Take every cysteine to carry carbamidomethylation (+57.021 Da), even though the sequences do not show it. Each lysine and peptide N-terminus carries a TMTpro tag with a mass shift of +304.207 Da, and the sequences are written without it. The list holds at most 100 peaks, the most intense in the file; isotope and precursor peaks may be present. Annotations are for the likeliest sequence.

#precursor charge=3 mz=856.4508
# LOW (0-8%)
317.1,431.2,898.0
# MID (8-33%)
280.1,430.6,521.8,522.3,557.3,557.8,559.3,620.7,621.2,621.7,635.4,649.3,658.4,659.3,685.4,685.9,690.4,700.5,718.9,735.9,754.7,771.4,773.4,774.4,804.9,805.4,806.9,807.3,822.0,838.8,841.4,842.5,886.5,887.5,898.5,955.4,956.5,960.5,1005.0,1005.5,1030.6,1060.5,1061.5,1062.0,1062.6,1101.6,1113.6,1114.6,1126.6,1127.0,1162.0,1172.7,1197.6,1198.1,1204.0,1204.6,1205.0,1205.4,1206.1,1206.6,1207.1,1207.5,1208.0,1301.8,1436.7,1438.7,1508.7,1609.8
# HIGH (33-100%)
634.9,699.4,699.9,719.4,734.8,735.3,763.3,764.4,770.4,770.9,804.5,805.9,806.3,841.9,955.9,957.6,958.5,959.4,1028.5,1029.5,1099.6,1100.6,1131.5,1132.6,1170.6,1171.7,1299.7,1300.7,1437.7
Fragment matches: y3 (317.1), y5 (559.3), y5^2+ (280.1), y6 (658.4), y7 (773.4), y8 (886.5), y9 (957.6), y10 (1028.5), y11 (1099.6), y12 (1170.6), y13 (1299.7), y14 (1436.7), y14^2+ (718.9), y15^2+ (754.7), y16^2+ (804.9), b4 (649.3), b5 (763.3), b6^2+ (431.2), b8 (1060.5), b9 (1131.5), b10^2+ (634.9), b11^2+ (699.4), b12^2+ (734.8), b13^2+ (770.4), b14^2+ (805.9), b15^2+ (841.9), b16^2+ (898.5), b17^2+ (955.9), b18^2+ (1005.5), b19^2+ (1062.0), b20^2+ (1126.6), b22^2+ (1197.6), b9-H2O (1113.6), b11-H2O^2+ (690.4), y6 iso1 (659.3), b5 iso1 (764.4), y7 iso1 (774.4), y8 iso1 (887.5), y9 iso1 (958.5), y10 iso1 (1029.5), y11 iso1 (1100.6), b9 iso1 (1132.6)
Top hit: GTGENPVTAHEAAAALDVIEAAR
ID confidence: almost certain
Close rivals: nothing close
PTMs: only the fixed ones; Chemical formula: C103[13C]7H180N30[15N]2O38; Calculated mass: 2566.3312 Da; Precursor mass error: -0.2 ppm; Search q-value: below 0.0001; Protein match: Myo-inositol 2-dehydrogenase (KY5_3005, A0A291Q973); Protein positions: 335-357; Neutral mass: 2566.331 Da

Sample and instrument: In terms of species, the sample is from Streptomyces formicae. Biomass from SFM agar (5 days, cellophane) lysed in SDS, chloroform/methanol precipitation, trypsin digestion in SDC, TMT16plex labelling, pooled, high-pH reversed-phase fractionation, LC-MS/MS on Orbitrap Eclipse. Experimental condition: material: whole-cell biomass; medium: SFM agar; time: 5 days growth. Digestion: trypsin. The instrument in this experiment was Orbitrap Eclipse; ions were fragmented by CID. Low-resolution MS/MS; allow 0.5 m/z on fragment masses.